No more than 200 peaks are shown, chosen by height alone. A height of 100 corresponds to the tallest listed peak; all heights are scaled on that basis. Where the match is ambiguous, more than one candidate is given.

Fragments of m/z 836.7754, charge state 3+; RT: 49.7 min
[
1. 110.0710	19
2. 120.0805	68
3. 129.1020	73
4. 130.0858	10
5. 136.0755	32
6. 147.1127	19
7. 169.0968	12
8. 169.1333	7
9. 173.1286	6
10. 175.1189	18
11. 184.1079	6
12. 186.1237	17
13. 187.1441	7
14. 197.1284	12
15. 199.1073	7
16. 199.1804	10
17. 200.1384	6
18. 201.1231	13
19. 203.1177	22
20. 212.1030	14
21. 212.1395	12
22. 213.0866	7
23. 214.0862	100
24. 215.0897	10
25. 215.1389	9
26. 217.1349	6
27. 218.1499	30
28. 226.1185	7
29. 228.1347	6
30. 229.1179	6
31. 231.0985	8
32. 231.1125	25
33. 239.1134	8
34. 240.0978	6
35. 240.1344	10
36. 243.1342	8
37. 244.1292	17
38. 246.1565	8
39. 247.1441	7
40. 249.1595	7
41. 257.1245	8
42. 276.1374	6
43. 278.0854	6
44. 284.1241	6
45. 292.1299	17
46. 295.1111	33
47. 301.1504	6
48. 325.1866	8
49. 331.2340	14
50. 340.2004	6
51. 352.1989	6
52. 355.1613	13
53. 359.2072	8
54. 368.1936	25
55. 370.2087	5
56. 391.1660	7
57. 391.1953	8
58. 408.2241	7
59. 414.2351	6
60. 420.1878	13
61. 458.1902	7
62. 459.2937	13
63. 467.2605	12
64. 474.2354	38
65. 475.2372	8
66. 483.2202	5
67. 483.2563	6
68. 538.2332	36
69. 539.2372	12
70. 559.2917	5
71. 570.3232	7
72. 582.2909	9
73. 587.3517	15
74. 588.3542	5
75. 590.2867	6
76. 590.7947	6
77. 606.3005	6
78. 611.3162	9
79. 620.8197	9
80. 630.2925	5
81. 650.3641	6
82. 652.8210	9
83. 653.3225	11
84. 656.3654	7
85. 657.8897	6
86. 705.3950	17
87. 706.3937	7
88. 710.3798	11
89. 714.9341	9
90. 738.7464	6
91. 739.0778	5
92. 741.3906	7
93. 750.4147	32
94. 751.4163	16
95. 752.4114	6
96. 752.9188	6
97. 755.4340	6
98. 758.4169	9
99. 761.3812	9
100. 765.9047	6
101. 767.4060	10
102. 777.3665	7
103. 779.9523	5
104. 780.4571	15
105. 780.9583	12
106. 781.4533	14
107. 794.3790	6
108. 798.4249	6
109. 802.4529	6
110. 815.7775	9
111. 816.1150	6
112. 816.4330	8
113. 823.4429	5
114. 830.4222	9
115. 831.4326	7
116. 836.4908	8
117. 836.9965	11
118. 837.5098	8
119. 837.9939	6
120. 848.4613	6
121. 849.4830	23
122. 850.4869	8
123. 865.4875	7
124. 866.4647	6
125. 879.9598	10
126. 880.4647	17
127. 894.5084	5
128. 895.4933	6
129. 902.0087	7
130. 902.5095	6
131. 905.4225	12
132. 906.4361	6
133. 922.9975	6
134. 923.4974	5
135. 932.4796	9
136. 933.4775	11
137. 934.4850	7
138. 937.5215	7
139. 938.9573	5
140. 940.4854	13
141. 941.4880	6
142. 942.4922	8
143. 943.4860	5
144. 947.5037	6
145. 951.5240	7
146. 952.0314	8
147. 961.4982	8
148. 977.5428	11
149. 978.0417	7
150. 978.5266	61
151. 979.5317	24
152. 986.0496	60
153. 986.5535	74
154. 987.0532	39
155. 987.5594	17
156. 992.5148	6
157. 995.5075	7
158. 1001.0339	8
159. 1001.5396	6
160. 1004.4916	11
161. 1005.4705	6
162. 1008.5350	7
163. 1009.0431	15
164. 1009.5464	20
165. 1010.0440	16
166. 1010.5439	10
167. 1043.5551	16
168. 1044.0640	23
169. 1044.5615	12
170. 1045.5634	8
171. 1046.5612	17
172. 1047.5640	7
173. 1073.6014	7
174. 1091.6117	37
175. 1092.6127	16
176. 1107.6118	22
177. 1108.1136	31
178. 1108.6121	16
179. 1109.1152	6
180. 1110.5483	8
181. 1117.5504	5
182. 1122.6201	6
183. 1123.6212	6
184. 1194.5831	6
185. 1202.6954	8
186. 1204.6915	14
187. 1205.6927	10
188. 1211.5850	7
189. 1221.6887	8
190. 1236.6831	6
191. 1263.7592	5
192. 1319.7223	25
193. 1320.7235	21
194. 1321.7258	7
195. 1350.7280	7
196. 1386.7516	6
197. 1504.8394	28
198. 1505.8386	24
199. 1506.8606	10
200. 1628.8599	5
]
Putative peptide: FM[+15.9949]KDPAAQVGKDLLEVYQQIAK
Probability correct: 0.99
PTMs: oxidation on M2
Mass error: -2.0 ppm
Intensity explained: 61%
Bond coverage: 19 of 21
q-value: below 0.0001
Stretches of unproven order: F1-M2, G10-K11
Assigned peaks: y1 (147.1127) | y2 (218.1499) | y3 (331.2340) | y4 (459.2937) | y5 (587.3517) | y6 (750.4147) | y7 (849.4830) | y8 (978.5266) | y9 (1091.6117) | y10 (1204.6915) | y11 (1319.7223) | y13 (1504.8394) | y13^2+ (752.9188) | y14^2+ (802.4529) | y16^2+ (902.0087) | y17^2+ (937.5215) | y18^2+ (986.0496) | y19^2+ (1043.5551) | y20^2+ (1107.6118) | y20^3+ (738.7464) | b2 (295.1111) | b4 (538.2332) | b7 (777.3665) | b8 (905.4225) | b9 (1004.4916) | b12^2+ (652.8210) | b14^2+ (765.9047) | b15^2+ (830.4222) | b16^2+ (879.9598) | b17^2+ (961.4982) | y1-H2O (129.1020) | y1-NH3 (130.0858) | y2-H2O (200.1384) | y2-NH3 (201.1231) | y5-NH3 (570.3232) | y9-H2O (1073.6014) | y18-NH3^2+ (977.5428) | b2-CH4SO (231.1125) | b3-CH4SO (359.2072) | b4-CH4SO (474.2354) | b9-CH4SO (940.4854) | int(PA) (169.0968) | int(GK) (186.1237) | int(DP) (213.0866) | int(LE-CO) (215.1389) | int(QV) (228.1347) | int(DL) (229.1179) | int(PAA) (240.1344) | int(LE) (243.1342) | int(KD) (244.1292) | int(QQ) (257.1245) | int(M[+15.9949]K) (276.1374) | int(DPA) (284.1241) | int(YQ) (292.1299) | int(GKD) (301.1504) | int(DPAA) (355.1613) | int(PAAQ) (368.1936) | int(QQI) (370.2087) | int(M[+15.9949]KD) (391.1660) | int(VYQ) (391.1953) | int(GKDL) (414.2351) | int(YQQ) (420.1878) | int(PAAQV) (467.2605) | imm. F (120.0805) | imm. Y (136.0755) | b4-CH4SO M+1 (475.2372) | b4 M+1 (539.2372) | y5 M+1 (588.3542) | b12^2+ M+1 (653.3225) | y20^3+ M+1 (739.0778) | y6 M+1 (751.4163) | y7 M+1 (850.4869) | b16^2+ M+1 (880.4647) | y16^2+ M+1 (902.5095) | b9-CH4SO M+1 (941.4880) | y18-NH3^2+ M+1 (978.0417) | y8 M+1 (979.5317) | y18^2+ M+1 (986.5535) | y18^2+ M+2 (987.0532) | y18^2+ M+3 (987.5594) | y19^2+ M+1 (1044.0640) | y19^2+ M+2 (1044.5615) | y9 M+1 (1092.6127) | y20^2+ M+1 (1108.1136) | y20^2+ M+2 (1108.6121) | y20^2+ M+3 (1109.1152) | y10 M+1 (1205.6927) | y11 M+1 (1320.7235) | y11 M+2 (1321.7258) | y13 M+1 (1505.8386)

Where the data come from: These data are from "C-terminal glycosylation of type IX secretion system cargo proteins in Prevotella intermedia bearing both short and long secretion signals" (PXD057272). Material from Prevotella intermedia ATCC 25611 = DSM 20706 was analysed. Sample details: strain: ATCC 25611; medium: brain-heart infusion and tryptic soy broth with hemin, vitamin K and cysteine; time: 24 h growth. The digestion used trypsin. Instrument of acquisition: Orbitrap Fusion Lumos.